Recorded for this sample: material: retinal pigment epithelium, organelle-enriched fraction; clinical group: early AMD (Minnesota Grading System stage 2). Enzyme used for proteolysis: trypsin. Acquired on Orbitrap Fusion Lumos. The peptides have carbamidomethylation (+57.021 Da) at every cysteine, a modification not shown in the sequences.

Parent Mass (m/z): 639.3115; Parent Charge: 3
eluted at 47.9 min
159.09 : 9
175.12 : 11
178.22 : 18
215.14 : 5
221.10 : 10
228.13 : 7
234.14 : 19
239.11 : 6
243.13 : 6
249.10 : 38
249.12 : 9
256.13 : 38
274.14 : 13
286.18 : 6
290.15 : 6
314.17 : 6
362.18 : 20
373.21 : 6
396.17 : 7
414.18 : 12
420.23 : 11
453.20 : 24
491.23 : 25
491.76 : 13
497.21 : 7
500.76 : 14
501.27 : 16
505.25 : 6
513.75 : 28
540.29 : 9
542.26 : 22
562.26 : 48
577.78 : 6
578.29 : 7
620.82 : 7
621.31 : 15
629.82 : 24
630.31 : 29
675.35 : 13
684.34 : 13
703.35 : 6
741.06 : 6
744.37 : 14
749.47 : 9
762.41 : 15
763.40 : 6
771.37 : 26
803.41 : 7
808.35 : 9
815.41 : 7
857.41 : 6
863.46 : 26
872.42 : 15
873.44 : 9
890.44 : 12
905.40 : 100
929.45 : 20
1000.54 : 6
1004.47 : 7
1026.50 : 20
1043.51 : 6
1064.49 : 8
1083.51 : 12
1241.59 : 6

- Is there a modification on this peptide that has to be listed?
  Yes, cyclisation to pyroglutamate on the N-terminus.

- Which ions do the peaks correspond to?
    562.26 b5
  256.13 PGT internal
  249.10 b2
  513.75 y10(2+)
  771.37 y7
  491.23 b4
  542.26 y11(2+)
  1026.50 y10
  929.45 y9
  362.18 b3
  872.42 y8
  744.37 b7-18
  684.34 y6
  675.35 b6
  890.44 b9
  1083.51 y11
  175.12 y1
  221.10 a2
  540.29 y4
  578.29 y12(2+) isotope
  815.41 b8-18
  243.13 LE internal
  577.78 y12(2+)
  290.15 y2
  314.17 LEA internal
  1241.59 y13
  215.14 LE-28 internal

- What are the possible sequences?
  {"[-17.0265]-QHLEALSAGPGTSGSHLDR": "99%"}

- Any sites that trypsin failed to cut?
  No site was missed.

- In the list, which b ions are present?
  b2, b3, b4, b5, b6 and b9.

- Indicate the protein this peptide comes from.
  ATP-binding cassette sub-family A member 2 (ABCA2, Q9BZC7), residues 125 to 143.

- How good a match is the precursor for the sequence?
  Calc. m/z 639.3134, error -3.0 ppm.